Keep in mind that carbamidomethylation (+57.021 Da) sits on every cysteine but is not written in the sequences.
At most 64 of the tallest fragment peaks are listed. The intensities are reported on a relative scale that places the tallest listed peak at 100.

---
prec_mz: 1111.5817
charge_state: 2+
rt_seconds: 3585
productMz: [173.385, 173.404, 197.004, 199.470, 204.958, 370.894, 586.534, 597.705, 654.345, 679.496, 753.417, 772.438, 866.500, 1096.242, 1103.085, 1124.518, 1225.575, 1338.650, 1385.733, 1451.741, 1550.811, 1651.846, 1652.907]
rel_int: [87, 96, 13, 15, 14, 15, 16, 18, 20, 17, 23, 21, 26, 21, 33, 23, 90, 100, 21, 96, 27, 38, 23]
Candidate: LLADGTTVLLTTQYLEEADR
Estimated probability: 0.90
PTMs: none; Calculated mass: 2221.1478 Da; Mass error: +0.5 ppm; Matched intensity: 56%; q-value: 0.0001; Protein's organism: Ferrimicrobium acidiphilum; Order taken from the database: L1-T6, T12-R20
What each peak is: 654.345 = b7-H2O; 753.417 = b8-H2O; 866.500 = b9-H2O; 1103.085 = precursor-NH3^2; 1124.518 = y9; 1225.575 = y10; 1338.650 = y11; 1451.741 = y12; 1550.811 = y13; 1651.846 = y14

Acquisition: Sample source (organism): Ferrimicrobium acidiphilum DSM 19497. Conditions of this sample: run type: fraction series; strain: DSM 19497; material: cells; fraction: basic reverse phase fraction 12. The digestion used trypsin. The fragmentation method was HCD, and the measurements were made on Orbitrap Fusion.